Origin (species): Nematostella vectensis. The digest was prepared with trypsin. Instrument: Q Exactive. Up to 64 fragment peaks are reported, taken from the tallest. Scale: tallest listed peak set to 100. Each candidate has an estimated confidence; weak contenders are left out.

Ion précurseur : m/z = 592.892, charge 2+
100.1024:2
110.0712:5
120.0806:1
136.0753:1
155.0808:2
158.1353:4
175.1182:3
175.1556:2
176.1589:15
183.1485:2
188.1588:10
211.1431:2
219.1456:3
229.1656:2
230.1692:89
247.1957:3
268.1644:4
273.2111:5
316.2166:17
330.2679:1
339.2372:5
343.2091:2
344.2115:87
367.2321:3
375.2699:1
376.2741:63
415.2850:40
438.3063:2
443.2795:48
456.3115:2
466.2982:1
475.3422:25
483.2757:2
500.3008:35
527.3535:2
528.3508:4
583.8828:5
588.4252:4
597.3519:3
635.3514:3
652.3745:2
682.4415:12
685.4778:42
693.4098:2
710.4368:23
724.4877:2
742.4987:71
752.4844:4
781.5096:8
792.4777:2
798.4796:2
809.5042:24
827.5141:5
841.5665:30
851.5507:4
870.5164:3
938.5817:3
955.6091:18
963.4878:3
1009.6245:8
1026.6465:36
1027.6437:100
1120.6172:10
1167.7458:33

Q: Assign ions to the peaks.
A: 376.27 -> y1 +K(+229.16), 475.34 -> y2 +V, 588.43 -> y3 +L, 685.48 -> y4 +P, 742.50 -> y5 +G, 841.57 -> y6 +V, 344.21 -> b1 +(+229.16)-N, 443.28 -> b2 +V, 500.30 -> b3 +G, 597.35 -> b4 +P, 710.44 -> b5 +L, 809.50 -> b6 +V, 483.28 -> b3-NH3, 693.41 -> b5-NH3, 792.48 -> b6-NH3, 316.22 -> a1, 415.29 -> a2, 682.44 -> a5, 781.51 -> a6, 583.88 -> precursor-H2O++, 155.08 -> int GP, 183.15 -> int PL-CO, 211.14 -> int PL, 268.16 -> int GPL, 367.23 -> int VGPL, 230.17 -> whole tag

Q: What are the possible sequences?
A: (+229.16)-NVGPLVK(+229.16)
Confidence in the match: secure

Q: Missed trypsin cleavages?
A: None present.

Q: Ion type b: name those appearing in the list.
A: b1, b2, b3, b4, b5 and b6.

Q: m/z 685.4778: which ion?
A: The m/z 685.4778 peak is y4, meaning the last 4 residues (PLVK), charge 1+.

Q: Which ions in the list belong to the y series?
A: y1, y2, y3, y4, y5 and y6.